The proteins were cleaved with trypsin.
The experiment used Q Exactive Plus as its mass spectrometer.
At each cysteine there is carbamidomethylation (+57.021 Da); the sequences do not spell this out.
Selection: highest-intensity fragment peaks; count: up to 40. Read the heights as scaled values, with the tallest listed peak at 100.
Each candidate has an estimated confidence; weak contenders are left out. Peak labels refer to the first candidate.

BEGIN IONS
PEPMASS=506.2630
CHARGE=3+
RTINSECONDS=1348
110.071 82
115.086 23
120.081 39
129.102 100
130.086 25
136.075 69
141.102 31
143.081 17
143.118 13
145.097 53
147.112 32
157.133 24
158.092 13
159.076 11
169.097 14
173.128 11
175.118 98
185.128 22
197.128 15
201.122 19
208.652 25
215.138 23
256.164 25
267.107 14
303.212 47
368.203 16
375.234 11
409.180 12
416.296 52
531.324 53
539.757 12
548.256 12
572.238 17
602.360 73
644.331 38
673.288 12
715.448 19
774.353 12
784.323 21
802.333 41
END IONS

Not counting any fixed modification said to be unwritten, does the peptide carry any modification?
No.

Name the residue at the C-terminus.
Arginine, i.e. R.

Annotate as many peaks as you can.
175.118: y(1) | 303.212: y(2) | 416.296: y(3) | 208.652: y(3)++ | 531.324: y(4) | 602.360: y(5) | 715.448: y(6) | 143.081: b(2) | 409.180: b(4) | 572.238: b(5) | 673.288: b(6) | 802.333: b(7) | 158.092: y(1)-NH3 | 784.323: b(7)-H2O | 115.086: a(2) | 157.133: int IA-CO | 185.128: int IA | 267.107: int EH | 110.071: imm H | 136.075: imm Y

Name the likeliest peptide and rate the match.
AAEHYTEIADIKR [high]

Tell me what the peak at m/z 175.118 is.
The ion y(1) accounts for m/z 175.118: the last residue (R), charge 1+.

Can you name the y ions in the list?
y1, y2, y3, y4, y5 and y6.

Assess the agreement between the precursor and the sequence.
The error is -0.6 ppm, given a calculated m/z of 506.2633.